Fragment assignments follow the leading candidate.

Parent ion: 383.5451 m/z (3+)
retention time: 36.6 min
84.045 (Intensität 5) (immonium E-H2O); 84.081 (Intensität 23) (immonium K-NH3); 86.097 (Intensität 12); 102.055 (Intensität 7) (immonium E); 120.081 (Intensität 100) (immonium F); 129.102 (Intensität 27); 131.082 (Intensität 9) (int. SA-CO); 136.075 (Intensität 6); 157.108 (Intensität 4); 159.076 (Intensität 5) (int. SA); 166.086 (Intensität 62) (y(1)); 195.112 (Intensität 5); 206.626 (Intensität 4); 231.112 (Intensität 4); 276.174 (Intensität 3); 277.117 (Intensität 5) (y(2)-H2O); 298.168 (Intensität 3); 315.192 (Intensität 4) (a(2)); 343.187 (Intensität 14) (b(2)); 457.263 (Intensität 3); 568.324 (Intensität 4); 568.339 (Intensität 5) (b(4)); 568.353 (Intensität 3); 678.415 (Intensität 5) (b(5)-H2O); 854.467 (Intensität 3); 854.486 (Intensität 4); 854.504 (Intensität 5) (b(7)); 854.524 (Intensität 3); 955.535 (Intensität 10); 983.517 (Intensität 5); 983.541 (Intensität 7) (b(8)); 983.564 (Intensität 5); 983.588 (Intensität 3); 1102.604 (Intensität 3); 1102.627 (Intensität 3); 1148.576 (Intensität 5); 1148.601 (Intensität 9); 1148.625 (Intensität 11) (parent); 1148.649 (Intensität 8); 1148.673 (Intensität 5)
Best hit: RWPKKSAEF
Posterior probability: 99%
Other contenders: nothing close
Monoisotopic mass: 1147.6138 Da; Precursor mass error: -0.3 ppm; Share of listed intensity explained: 64%; Bond coverage: 4 of 8; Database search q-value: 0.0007; Source protein: Large ribosomal subunit protein uL22 (RPL17, P18621); Protein's organism: Homo sapiens; Order not shown by the fragments: R1-W2, P3-K4, K5-A7

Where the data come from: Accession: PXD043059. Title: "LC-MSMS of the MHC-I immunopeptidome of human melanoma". Source organism: Homo sapiens. Sample conditions: extract: MHC class I immunoprecipitated peptides. Protease treatment was omitted before the peptides were measured. The instrument used was orbitrap.